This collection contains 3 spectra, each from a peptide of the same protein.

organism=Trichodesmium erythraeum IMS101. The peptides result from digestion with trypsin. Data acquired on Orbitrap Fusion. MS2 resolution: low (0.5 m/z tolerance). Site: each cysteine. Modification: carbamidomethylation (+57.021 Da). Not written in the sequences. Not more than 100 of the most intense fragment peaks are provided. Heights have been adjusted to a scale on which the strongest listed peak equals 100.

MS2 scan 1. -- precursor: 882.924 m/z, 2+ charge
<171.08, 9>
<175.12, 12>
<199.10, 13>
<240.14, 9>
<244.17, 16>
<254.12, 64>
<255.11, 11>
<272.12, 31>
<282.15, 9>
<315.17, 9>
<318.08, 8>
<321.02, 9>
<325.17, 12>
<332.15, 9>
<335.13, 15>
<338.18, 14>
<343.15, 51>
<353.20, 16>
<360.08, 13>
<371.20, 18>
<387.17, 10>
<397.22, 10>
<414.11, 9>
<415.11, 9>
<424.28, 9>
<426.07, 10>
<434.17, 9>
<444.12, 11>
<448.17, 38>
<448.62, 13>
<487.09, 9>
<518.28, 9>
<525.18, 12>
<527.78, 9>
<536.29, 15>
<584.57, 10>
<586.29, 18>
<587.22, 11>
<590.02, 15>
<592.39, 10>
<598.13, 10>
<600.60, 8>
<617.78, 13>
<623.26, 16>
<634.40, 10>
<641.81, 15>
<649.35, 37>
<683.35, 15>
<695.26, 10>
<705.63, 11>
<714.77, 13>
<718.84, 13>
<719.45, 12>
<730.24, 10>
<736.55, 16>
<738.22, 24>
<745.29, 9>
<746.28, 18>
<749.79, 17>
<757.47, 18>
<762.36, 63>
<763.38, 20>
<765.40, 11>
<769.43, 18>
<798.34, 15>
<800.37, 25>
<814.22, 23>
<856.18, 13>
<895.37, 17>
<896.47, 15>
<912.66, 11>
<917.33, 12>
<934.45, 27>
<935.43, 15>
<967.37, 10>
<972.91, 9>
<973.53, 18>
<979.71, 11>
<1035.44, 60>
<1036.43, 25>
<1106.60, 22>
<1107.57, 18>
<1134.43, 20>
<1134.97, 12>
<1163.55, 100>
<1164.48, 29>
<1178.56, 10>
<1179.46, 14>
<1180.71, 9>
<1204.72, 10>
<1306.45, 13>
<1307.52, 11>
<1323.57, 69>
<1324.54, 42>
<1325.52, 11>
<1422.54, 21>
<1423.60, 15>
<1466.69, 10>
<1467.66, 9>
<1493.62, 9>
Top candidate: ATVAVCGATGDIGSAVCR 99%
Peaks accounted for: 175.12 -> y1, 335.13 -> y2, 434.17 -> y3, 592.39 -> y5, 649.35 -> y6, 762.36 -> y7, 934.45 -> y9, 1035.44 -> y10, 518.28 -> y10²⁺, 1106.60 -> y11, 1163.55 -> y12, 1323.57 -> y13, 1422.54 -> y14, 1493.62 -> y15, 272.12 -> b3, 343.15 -> b4, 730.24 -> b8, 318.08 -> y2-NH3, 254.12 -> b3-H2O, 325.17 -> b4-H2O, 424.28 -> b5-H2O, 244.17 -> a3, 315.17 -> a4, 763.38 -> y7 isotope, 935.43 -> y9 isotope, 1036.43 -> y10 isotope, 1107.57 -> y11 isotope, 1164.48 -> y12 isotope, 1324.54 -> y13 isotope, 1423.60 -> y14 isotope

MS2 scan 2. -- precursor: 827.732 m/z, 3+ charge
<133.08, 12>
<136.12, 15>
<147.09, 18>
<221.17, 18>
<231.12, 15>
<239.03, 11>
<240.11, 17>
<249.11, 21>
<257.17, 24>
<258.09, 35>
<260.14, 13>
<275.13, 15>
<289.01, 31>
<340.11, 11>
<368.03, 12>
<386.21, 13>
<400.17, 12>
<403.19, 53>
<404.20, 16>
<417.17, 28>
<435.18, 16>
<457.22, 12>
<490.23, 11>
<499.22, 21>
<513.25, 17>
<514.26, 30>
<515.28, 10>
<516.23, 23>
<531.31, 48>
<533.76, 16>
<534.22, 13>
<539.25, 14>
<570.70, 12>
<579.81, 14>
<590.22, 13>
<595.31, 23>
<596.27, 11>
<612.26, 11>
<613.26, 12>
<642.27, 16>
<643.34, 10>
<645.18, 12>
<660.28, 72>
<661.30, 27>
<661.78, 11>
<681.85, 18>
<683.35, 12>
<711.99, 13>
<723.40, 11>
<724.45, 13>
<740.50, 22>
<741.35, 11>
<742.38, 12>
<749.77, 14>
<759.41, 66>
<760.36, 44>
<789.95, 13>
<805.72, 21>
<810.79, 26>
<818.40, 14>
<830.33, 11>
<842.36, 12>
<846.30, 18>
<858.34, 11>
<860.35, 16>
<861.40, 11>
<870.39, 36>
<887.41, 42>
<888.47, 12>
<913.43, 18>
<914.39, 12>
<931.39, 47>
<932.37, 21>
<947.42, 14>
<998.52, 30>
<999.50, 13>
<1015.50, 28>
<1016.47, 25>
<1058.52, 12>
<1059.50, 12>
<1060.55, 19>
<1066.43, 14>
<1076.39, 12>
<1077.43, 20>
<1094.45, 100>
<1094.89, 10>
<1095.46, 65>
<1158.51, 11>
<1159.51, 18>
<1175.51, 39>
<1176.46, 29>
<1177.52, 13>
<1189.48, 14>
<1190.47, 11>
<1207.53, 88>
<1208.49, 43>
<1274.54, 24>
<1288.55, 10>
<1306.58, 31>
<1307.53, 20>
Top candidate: FTTGNTHTAYIVCQQVEQGAQK 99%
Peaks accounted for: 147.09 -> y1, 275.13 -> y2, 403.19 -> y4, 531.31 -> y5, 660.28 -> y6, 759.41 -> y7, 887.41 -> y8, 1015.50 -> y9, 1175.51 -> y10, 1274.54 -> y11, 249.11 -> b2, 860.35 -> b8, 931.39 -> b9, 1094.45 -> b10, 1207.53 -> b11, 1306.58 -> b12, 257.17 -> y2-H2O, 258.09 -> y2-NH3, 386.21 -> y4-NH3, 513.25 -> y5-H2O, 514.26 -> y5-NH3, 642.27 -> y6-H2O, 870.39 -> y8-NH3, 231.12 -> b2-H2O, 842.36 -> b8-H2O, 1077.43 -> b10-NH3, 1189.48 -> b11-H2O, 742.38 -> y7-NH3 or b7-NH3, 1066.43 -> y19²⁺ or a10, 1158.51 -> y10-NH3 or y21-H2O²⁺, 136.12 -> imm. Y, 404.20 -> y4 isotope, 515.28 -> y5-NH3 isotope, 661.30 -> y6 isotope, 861.40 -> b8 isotope, 888.47 -> y8 isotope, 932.37 -> b9 isotope, 1176.46 -> y10 isotope, 1190.47 -> b11-H2O isotope, 1208.49 -> b11 isotope, 1307.53 -> b12 isotope

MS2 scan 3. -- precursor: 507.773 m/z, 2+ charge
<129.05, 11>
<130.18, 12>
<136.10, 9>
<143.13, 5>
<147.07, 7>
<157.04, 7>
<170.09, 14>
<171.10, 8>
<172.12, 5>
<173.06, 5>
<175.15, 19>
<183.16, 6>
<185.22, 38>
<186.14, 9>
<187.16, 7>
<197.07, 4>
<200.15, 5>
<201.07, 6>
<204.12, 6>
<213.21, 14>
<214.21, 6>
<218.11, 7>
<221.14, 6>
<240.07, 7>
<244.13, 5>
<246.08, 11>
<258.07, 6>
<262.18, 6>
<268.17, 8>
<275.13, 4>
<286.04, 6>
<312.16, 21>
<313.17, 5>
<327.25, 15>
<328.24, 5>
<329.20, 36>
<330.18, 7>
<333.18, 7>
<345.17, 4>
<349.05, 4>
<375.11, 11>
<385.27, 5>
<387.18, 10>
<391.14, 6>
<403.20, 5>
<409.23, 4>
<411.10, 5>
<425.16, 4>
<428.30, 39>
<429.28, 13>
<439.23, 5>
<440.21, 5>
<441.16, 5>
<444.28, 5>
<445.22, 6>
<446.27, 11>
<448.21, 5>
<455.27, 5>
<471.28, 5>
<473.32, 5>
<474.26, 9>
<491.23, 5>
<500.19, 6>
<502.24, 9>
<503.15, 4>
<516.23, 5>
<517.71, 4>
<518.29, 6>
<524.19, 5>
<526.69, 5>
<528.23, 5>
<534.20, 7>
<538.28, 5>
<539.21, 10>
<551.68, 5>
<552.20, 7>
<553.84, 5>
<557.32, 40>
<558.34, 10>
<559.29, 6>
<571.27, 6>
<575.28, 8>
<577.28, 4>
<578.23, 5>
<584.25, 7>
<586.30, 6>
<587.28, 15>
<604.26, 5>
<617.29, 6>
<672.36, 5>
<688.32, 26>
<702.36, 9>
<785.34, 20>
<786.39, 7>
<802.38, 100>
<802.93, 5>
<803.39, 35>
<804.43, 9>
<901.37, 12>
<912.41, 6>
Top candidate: IVNMEVPGR 99%
Peaks accounted for: 175.15 -> y1, 329.20 -> y3, 428.30 -> y4, 557.32 -> y5, 688.32 -> y6, 802.38 -> y7, 901.37 -> y8, 213.21 -> b2, 327.25 -> b3, 587.28 -> b5, 312.16 -> y3-NH3, 785.34 -> y7-NH3, 185.22 -> a2, 429.28 -> y4 isotope, 558.34 -> y5 isotope, 786.39 -> y7-NH3 isotope

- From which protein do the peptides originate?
  Long-chain acyl-[acyl-carrier-protein] reductase (Tery_2279, Q112R9).

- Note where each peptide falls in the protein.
  FTTGNTHTAYIVCQQVEQGAQK (127-148), ATVAVCGATGDIGSAVCR (156-173), IVNMEVPGR (281-289).

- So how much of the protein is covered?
  Sequence coverage: 49/339 residues, 14%.